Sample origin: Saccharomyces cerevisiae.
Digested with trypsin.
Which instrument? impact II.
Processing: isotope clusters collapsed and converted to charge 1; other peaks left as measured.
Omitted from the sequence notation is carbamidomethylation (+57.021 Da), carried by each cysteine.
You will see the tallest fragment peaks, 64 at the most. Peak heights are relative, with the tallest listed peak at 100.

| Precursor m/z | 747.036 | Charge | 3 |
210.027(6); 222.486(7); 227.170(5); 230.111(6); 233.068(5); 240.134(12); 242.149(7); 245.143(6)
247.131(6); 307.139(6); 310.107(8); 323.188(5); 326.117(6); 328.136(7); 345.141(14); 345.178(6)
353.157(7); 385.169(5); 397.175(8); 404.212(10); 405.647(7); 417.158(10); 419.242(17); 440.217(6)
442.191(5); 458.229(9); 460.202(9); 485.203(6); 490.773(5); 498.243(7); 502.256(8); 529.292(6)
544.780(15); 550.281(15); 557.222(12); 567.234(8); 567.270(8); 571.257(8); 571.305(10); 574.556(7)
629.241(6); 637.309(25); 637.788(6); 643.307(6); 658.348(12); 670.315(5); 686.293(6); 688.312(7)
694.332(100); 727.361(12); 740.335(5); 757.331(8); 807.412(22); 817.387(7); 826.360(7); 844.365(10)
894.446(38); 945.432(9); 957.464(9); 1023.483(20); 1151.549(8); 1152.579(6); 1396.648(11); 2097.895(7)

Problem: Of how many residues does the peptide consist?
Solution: 21 residues.

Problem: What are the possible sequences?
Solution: {"GTVSDDISSLLQESLGSMPFR": "99%"}

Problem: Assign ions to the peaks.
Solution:
mz,ion
419.242,y3 +PFR
550.281,y4 +M
637.309,y5 +S
694.332,y6 +G
807.412,y7 +L
404.212,y7^2+
894.446,y8 +S
1023.483,y9 +E
1151.549,y10 +Q
345.178,b4
460.202,b5 +D
688.312,b7 +DI
567.270,y10-H2O^2+
240.134,b3-H2O
442.191,b5-H2O
557.222,b6-H2O
757.331,b8-H2O
844.365,b9-H2O
242.149,internal LQ
345.141,internal QES
417.158,internal VSDD

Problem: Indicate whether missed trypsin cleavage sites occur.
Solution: None present.

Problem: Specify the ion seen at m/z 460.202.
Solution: m/z 460.202 is labelled b5, which refers to the first 5 residues (GTVSD), charge 1+.

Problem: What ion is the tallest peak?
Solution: Assignment for m/z 694.332: y6, i.e. the last 6 residues (GSMPFR), charge 1+.